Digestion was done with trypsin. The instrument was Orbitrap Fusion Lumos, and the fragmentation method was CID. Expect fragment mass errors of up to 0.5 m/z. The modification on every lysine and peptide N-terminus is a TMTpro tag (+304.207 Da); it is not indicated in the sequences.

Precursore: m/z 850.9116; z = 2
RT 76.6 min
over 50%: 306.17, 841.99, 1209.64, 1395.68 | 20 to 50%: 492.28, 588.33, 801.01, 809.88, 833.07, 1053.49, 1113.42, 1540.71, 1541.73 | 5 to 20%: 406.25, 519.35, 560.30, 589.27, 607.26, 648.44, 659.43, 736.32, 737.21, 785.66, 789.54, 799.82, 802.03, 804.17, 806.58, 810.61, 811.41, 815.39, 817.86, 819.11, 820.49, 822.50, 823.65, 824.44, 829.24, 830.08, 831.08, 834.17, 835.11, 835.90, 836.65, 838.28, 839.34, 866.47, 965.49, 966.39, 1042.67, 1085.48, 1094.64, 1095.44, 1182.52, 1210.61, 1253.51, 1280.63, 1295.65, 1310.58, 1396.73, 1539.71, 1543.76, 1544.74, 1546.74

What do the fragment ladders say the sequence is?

The precursor has m/z 850.9116 and charge 2+, which gives a neutral mass of 1699.809 Da.

y ions, from the C-terminus, starting at water plus a proton (19.018):
y2 306.17: +287.15 = a gap that could be M + R, or T + W
y ion 492.28: +186.11 = a gap that could be W, or A + D, or E + G, or S + V
y ion 607.26: +114.98 = D
y ion 736.32: +129.06 = E
y ion 966.39: +230.07 = a gap that could be D + D, or E + T, or M + V
y ion 1053.49: +87.10 = S
y ion 1182.52: +129.03 = E
y ion 1295.65: +113.13 = L/I
Remaining mass between the last y ion and MH+: 405.17 = T with the terminal +304.21

Beginning at a proton (1.007), read the b ions from the N-terminus:
b1 406.25: +405.24 = T with the terminal +304.21
b2 519.35: +113.10 = L/I
b3 648.44: +129.09 = E
b5 866.47: +218.03 = a gap that could be A + F, or A + M(+15.99), or C + D, or M + S
b6 965.49: +99.02 = V
b7 1094.64: +129.15 = E
b8 1209.64: +115.00 = D
b9 1280.63: +70.99 = A
b10 1395.68: +115.05 = D
What remains between the final b ion and the whole peptide (MH+, less water)? 287.13 = a gap that could be M + R, or T + W

b 866.47 plus y 966.39 differs from the neutral mass plus two protons by 131.04 = M

So far the sequence reads TLESMVEDAD(287.15 Da), with masses in place of the unread parts. Any L could be I.

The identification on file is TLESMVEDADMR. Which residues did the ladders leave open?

MR accounts for the 287.15 gap (calc. 287.142).
Total: 1699.808 Da calculated, 1699.809 Da from the precursor.

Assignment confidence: 99%
Ion assignments: 306.17 y2, 492.28 y4, 607.26 y5, 736.32 y6, 966.39 y8, 1053.49 y9, 1182.52 y10, 1295.65 y11, 406.25 b1, 519.35 b2, 648.44 b3, 866.47 b5, 965.49 b6, 1094.64 b7, 1209.64 b8, 1280.63 b9, 1395.68 b10, 841.99 prec-H2O++, 1095.44 b7 13C, 1210.61 b8 13C, 1396.73 b10 13C